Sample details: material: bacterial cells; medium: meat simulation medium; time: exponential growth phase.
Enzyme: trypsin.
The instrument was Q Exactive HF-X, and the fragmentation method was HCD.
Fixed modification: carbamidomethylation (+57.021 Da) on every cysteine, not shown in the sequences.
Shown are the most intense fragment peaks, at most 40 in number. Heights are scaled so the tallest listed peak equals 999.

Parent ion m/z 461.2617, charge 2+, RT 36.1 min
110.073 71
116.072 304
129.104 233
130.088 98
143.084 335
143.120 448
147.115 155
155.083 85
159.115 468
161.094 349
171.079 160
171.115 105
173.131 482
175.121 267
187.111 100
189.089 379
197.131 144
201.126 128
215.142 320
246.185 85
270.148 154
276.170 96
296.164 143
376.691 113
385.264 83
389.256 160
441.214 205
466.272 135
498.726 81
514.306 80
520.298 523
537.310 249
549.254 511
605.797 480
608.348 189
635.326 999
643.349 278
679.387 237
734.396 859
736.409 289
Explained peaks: 129.10 y1-H2O, 130.09 y1-NH3, 147.12 y1, 215.14 a2, 246.19 y2, 296.16 b3-H2O, 466.27 y4, 537.31 y5, 608.35 y6, 679.39 y7
Best hit: ELAAAGYVK
Confidence in the match: high, 99%
Not ruled out: none in contention
Molecular formula: C42H68N10O13; Monoisotopic mass: 920.4967 Da; Source protein: Lipid II isoglutaminyl synthase (glutamine-hydrolyzing) subunit MurT (murT, A0AAW9K1L7); Residues: 438-446; Organism: Carnobacterium maltaromaticum